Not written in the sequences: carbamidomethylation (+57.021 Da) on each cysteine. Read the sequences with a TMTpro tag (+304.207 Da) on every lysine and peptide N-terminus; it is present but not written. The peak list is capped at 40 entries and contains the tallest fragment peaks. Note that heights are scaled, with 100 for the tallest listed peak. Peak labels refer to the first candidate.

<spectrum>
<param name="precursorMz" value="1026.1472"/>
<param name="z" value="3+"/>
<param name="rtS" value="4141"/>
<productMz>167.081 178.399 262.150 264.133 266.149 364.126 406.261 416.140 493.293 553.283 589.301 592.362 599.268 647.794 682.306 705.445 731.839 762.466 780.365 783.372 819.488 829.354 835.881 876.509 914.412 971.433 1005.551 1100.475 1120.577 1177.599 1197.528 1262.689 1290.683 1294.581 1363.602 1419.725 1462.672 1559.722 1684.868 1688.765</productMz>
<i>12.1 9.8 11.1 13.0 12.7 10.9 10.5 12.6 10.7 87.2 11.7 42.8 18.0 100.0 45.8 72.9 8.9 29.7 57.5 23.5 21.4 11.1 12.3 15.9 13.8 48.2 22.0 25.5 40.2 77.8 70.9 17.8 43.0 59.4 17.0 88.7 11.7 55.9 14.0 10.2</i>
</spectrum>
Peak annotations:
y2 +SR: 262.150
y5 +PGH: 553.283
y7 +TE: 783.372
y8 +M: 914.412
y9 +G: 971.433
y10 +E: 1100.475
y11 +P: 1197.528
y11^2+: 599.268
y12 +P: 1294.581
y12^2+: 647.794
y15^2+ +PVS[+79.9663]: 829.354
b1 +T: 406.261
b2 +S: 493.293
b3 +V: 592.362
b4 +L: 705.445
b5 +G: 762.466
b6 +G: 819.488
b7 +G: 876.509
b8 +E: 1005.551
b9 +D: 1120.577
b10 +G: 1177.599
b11 +I: 1290.683
b12 +E: 1419.725
y13-H3PO4: 1363.602
y13-H3PO4^2+: 682.306
y14-H3PO4: 1462.672
y14-H3PO4^2+: 731.839
y15-H3PO4: 1559.722
y15-H3PO4^2+: 780.365
y16-H3PO4: 1688.765
b15-H3PO4: 1684.868
a11: 1262.689
internal PVS[+79.9663]: 364.126
Possible sequences: {"TSVLGGGEDGIEPVS[+79.9663]PPEGMTEPGHSR": "99%"}
Modified residues: phosphorylation on S15; Elemental formula: C120[13C]7H204N33[15N]2O49PS; Intensity explained: 93%; Cleavages seen: 20 of 26; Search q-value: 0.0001; Protein: Nuclear receptor corepressor 2 (NCOR2, Q9Y618); Protein positions: 2209-2235; Taxon: Homo sapiens; Observed mass: 3075.420 Da; Residues the ladder does not order: P13-S15, T21-E22, P23-H25, S26-R27

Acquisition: The sample was obtained from Homo sapiens. Conditions of this sample: extract: phosphopeptide enrichment (Fe-NTA). Protease: trypsin. Spectra from Orbitrap Fusion Lumos, fragmentation method HCD.